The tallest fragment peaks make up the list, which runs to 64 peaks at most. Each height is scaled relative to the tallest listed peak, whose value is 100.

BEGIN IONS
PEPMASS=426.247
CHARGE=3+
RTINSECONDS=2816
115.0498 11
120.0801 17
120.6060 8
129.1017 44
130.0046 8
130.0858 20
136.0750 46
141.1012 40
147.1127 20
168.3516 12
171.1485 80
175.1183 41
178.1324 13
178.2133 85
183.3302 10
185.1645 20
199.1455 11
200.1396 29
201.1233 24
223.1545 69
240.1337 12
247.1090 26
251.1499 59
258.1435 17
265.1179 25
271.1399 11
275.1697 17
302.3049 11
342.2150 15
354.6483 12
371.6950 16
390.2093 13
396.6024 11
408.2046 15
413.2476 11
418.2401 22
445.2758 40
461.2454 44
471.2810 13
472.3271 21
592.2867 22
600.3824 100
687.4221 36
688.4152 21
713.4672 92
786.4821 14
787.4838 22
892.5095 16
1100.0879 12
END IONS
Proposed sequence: VVEYVK(+114.04)GLQK (99%)
Modifications: a diglycine remnant of ubiquitin on K6; Formula: C58H97N15O17; Backbone bonds with an ion: 6 of 9; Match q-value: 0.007; Source protein: Geranylgeranyl transferase type-2 subunit beta (RABGGTB, P53611); Observed mass: 1275.719 Da; Order not shown by the fragments: E3-Y4, G7-L8
Ion assignments: 147.1127: y1, 275.1697: y2, 445.2758: y4, 687.4221: y5, 786.4821: y6, 199.1455: b2, 129.1017: y1-18, 130.0858: y1-17, 258.1435: y2-17, 171.1485: a2, 413.2476: K(+114.04)GL internal, 136.0750: Y immonium

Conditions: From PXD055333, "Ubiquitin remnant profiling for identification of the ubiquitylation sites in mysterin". The sample under study is from Homo sapiens. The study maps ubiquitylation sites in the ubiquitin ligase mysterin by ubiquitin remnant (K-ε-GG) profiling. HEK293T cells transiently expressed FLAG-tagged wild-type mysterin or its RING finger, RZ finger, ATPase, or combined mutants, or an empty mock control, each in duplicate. Experimental condition: strain: HEK293T; material: cells; genotype: mysterin RING finger and RZ finger mutant (H4014N/H4509A) overexpression; extract: K-ε-GG ubiquitin remnant peptide enrichment. Protease: trypsin. Measured on Orbitrap Fusion Lumos (HCD).